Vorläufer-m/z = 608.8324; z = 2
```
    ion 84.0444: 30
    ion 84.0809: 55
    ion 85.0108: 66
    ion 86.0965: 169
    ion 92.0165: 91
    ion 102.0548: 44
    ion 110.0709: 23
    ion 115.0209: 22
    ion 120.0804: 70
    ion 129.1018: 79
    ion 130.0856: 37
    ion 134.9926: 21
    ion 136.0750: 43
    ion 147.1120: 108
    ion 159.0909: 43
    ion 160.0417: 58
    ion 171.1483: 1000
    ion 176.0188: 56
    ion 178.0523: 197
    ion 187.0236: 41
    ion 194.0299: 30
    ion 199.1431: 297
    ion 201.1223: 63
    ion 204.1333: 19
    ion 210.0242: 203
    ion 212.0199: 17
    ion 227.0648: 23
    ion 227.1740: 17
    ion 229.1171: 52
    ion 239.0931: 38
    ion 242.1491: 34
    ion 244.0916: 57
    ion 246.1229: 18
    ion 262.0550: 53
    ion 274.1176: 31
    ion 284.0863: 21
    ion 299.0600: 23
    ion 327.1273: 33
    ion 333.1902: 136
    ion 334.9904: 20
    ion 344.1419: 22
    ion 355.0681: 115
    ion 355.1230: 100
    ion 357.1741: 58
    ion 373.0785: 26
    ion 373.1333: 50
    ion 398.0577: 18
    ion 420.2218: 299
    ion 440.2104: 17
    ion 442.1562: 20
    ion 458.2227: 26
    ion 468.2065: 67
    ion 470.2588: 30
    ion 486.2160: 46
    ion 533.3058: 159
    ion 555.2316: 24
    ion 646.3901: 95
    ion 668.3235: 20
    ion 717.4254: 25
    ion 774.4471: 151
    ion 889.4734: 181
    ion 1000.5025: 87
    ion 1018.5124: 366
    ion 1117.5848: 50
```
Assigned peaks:
y(1) +K	147.1120
y(2) +W	333.1902
y(3) +S	420.2218
y(4) +L	533.3058
y(5) +L	646.3901
y(6) +A	717.4254
y(7) +G	774.4471
y(8) +N[+0.9840]	889.4734
y(9) +E	1018.5124
y(10) +V	1117.5848
b(2) +VV	199.1431
y(1)-H2O	129.1018
y(1)-NH3	130.0856
y(9)-H2O	1000.5025
a(2)	171.1483
int LS	201.1223
int LL	227.1740
int VE	229.1171
int GAL	242.1491
int N[+0.9840]GA	244.0916
int SW-CO	246.1229
int SW	274.1176
int VEN[+0.9840]	344.1419
int N[+0.9840]GAL	357.1741
int EN[+0.9840]GA	373.1333
imm(E-H2O)	84.0444
imm(K-NH3)	84.0809
imm(L/I)	86.0965
imm(E)	102.0548
imm(W)	159.0909
Interpretation: VVEN[+0.9840]GALLSWK (0.99)
Mods: deamidation on N4
Elemental formula: C56H89N13O17
Calculated monoisotopic mass: 1215.6499 Da
Precursor mass error: +0.3 ppm
Share of listed intensity explained: 69%
Backbone bonds with an ion: 10 of 10
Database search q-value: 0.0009
Protein: Dystroglycan 1 (DAG1, Q14118)
Protein positions: 251-261
Neutral mass: 1215.650 Da
Stretches of unproven order: none

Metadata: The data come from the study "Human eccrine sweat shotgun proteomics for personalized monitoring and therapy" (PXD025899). The sample material stems from Homo sapiens. Sample conditions: material: eccrine sweat; clinical group: healthy. The proteins had been digested by trypsin. Data were collected on Q Exactive Plus. Charge deconvolution was applied to those fragments whose charge was readable.